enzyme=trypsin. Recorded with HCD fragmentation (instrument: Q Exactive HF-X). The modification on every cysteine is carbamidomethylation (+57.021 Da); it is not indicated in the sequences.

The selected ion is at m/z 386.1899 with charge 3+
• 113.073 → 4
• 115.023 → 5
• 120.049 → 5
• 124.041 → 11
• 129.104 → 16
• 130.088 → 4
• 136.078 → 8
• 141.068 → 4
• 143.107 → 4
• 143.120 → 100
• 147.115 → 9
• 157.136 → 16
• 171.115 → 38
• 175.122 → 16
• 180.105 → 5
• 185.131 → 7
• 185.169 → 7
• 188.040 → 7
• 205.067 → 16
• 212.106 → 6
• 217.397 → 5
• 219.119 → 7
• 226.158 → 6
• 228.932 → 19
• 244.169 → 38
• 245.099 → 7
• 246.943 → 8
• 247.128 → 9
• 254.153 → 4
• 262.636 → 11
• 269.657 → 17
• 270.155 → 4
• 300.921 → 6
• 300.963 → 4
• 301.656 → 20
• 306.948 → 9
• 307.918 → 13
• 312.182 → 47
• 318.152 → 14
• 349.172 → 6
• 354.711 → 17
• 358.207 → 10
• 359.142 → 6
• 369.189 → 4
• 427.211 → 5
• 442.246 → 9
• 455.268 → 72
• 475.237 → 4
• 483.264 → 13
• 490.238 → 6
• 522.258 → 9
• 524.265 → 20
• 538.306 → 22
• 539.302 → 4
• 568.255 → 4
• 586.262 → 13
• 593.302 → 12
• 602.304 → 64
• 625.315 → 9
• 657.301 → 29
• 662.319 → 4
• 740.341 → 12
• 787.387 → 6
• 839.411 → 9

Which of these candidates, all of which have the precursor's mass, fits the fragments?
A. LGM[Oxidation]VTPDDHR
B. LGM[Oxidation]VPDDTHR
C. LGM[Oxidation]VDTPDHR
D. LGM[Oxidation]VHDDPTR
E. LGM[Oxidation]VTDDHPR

Answer: C

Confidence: 99%
Ion assignments:
* 143.120 = a2
* 171.115 = b2
* 175.122 = y1
* 254.153 = b3-CH4SO
* 262.636 = y4²⁺
* 312.182 = y2
* 318.152 = b3
* 427.211 = y3
* 524.265 = y4
* 625.315 = y5
* 740.341 = y6
* 839.411 = y7